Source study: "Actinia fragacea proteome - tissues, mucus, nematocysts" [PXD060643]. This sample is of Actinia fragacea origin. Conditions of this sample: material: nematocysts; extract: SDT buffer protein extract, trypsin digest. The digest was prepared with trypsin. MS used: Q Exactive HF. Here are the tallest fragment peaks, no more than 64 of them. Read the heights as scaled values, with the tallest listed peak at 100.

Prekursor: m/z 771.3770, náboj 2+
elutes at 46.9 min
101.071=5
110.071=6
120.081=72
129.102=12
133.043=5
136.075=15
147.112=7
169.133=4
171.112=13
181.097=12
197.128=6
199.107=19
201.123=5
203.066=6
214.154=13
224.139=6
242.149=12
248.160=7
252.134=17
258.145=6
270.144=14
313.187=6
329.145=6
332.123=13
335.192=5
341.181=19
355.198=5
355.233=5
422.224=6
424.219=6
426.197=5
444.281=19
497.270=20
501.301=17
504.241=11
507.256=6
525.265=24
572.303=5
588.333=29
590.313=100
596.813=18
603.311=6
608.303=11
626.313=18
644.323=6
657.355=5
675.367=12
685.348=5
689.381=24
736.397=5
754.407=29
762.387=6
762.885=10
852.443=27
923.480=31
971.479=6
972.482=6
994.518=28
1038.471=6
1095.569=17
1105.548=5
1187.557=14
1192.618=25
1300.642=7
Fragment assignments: y1 +K (147.112) | y2 +T (248.160) | y3 +S (335.192) | y4 +S (422.224) | y6 +PA (590.313) | y7 +V (689.381) | y8 +Y (852.443) | y9 +A (923.480) | y10 +A (994.518) | y11 +T (1095.569) | y12 +P (1192.618) | y12(2+) (596.813) | b2 +DS (203.066) | y1-H2O (129.102) | y6-H2O (572.303) | b3-H2O (332.123) | VP-CO internal (169.133) | PT-CO internal (171.112) | PT-H2O internal (181.097) | VP internal (197.128) | PT internal (199.107) | PTA-H2O internal (252.134) | PTA internal (270.144) | PTAA internal (341.181) | VPAS internal (355.198) | PTAAY internal (504.241) | PTAAYV internal (603.311) | immonium F (120.081) | immonium Y (136.075)
Potential peptides:
  DSFPTAAYVPASSTK, 99%
Modified residues: none | Calculated monoisotopic mass: 1540.7409 Da | Precursor mass error: -1.0 ppm | Backbone bonds with an ion: 12 of 14 | Neutral mass: 1540.739 Da | Order not fixed by the main ion series: D1-S2, P10-A11